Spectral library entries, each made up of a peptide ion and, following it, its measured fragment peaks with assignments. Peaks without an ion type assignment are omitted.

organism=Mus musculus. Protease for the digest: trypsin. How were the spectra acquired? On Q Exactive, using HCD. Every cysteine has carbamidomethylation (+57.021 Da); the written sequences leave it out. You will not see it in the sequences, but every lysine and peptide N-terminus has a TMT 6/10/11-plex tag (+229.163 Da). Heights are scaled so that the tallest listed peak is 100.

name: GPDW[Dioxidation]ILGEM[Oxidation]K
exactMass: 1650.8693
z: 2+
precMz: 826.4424
Mz: [230.171, 259.197, 287.192, 376.276, 431.156, 459.313, 499.272, 588.356, 645.377, 689.346, 717.341, 758.464, 794.444, 802.430, 830.425, 871.547, 915.516, 943.510, 1000.531, 1089.617, 1101.580, 1129.575]
intensity: [100, 10, 26, 31, 9, 41, 89, 8, 36, 13, 27, 18, 82, 17, 17, 5, 5, 14, 9, 11, 7, 15]
assignment: ["whole tag", "a1+", "b1+", "y1+", "int. PDW[Dioxidation]", "y2-CH4SO+", "b3+", "y3-CH4SO+", "y4-CH4SO+", "a4+", "b4+", "y5-CH4SO+", "prec-CH4SO++", "a5+", "b5+", "y6-CH4SO+", "a6+", "b6+", "b7+", "y7-CH4SO+", "a8+", "b8+"]
Estimated probability: 90%